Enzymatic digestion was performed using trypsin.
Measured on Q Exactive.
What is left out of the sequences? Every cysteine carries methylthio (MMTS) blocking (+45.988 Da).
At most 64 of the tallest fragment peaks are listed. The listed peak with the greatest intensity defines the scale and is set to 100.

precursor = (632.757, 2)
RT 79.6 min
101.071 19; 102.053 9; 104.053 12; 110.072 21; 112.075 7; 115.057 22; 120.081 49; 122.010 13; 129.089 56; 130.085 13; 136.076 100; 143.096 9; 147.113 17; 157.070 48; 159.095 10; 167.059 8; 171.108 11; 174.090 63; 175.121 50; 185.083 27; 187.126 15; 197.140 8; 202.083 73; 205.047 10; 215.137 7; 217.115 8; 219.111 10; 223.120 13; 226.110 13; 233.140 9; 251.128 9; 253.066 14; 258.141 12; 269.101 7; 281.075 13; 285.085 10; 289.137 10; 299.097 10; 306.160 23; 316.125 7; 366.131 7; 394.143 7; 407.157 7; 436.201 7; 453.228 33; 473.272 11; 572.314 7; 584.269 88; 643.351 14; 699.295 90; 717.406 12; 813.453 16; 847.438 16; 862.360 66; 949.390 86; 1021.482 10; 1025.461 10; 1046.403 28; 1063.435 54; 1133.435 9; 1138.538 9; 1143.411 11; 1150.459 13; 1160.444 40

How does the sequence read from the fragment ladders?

The precursor m/z of 632.757 at charge 2+ translates to a neutral mass of 1263.499 Da.

Beginning at water plus a proton (19.018), read the y ions from the C-terminus:
y1 175.121: +156.103 = R
y2 306.160: +131.039 = M
y3 453.228: +147.068 = F
y4 584.269: +131.041 = M
y5 699.295: +115.026 = D
y6 862.360: +163.065 = Y
y7 949.390: +87.030 = S
y8 1063.435: +114.045 = N
y9 1150.459: +87.024 = S
Going from the last y ion to the whole peptide (MH+): 114.05 = N

b ions: N-terminus first, starting mass one proton (1.007):
b2 202.083: +201.076 = a gap that may be N + S (this step gives no order)
b3 316.125: +114.042 = N

Match: NSNSYDMFMR, calculated mass 1263.501 Da.

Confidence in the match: confident
What each peak is:
imm M	104.053
imm F	120.081
imm Y	136.076
a2	174.090
y1	175.121
b2	202.083
b3-NH3	299.097
y2	306.160
b3	316.125
int(SYD)	366.131
int(DMF)	394.143
y3-NH3	436.201
y3	453.228
y4	584.269
y5	699.295
y6	862.360
y7	949.390
y8-NH3	1046.403
y8	1063.435
y9-NH3	1133.435
y9	1150.459